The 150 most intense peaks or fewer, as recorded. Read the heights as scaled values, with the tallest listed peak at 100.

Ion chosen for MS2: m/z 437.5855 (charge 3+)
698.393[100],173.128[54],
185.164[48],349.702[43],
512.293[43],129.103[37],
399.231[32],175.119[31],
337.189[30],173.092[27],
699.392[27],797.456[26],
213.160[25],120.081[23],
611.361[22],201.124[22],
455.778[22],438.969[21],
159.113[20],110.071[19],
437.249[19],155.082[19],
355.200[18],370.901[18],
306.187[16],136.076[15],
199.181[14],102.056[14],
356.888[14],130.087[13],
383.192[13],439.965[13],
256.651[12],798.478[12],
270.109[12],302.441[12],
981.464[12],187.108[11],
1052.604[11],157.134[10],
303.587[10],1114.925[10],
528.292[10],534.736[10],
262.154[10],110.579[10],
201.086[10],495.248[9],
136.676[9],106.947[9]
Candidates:
1. EASIIVSVLHSR (confident, 99%)
Mods: none
Theoretical neutral mass: 1309.7354 Da
Precursor error: -0.6 ppm
Matched intensity: 65%
Bond coverage: 8 of 11
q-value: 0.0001
From protein: Basement membrane-specific heparan sulfate proteoglycan core protein (HSPG2, A0AAA9TDR0)
Protein positions: 2127-2138
Observed mass: 1309.735 Da
Annotation: y_1 at 175.119, y_2 at 262.154, y_4 at 512.293, y_4++ at 256.651, y_5 at 611.361, y_5++ at 306.187, y_6 at 698.393, y_6++ at 349.702, y_7 at 797.456, y_7++ at 399.231, y_8++ at 455.778, b_2 at 201.086, b_3-H2O at 270.109, b_4-H2O at 383.192, a_1 at 102.056, a_2 at 173.092, VS-CO internal at 159.113, SI-CO internal at 173.128, IV-CO internal at 185.164, VS internal at 187.108, SI internal at 201.124, IV internal at 213.160, SVLH internal at 437.249, imm H at 110.071, y_6 iso1 at 699.392

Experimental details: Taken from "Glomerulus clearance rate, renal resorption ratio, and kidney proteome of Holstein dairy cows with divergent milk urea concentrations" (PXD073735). The sample was obtained from Bos taurus. The sample: strain: German Holstein; material: kidney cortex and medulla; medium: total mixed ration, 15% crude protein. The digest was prepared with trypsin. Mass spectrometer used: Q Exactive HF.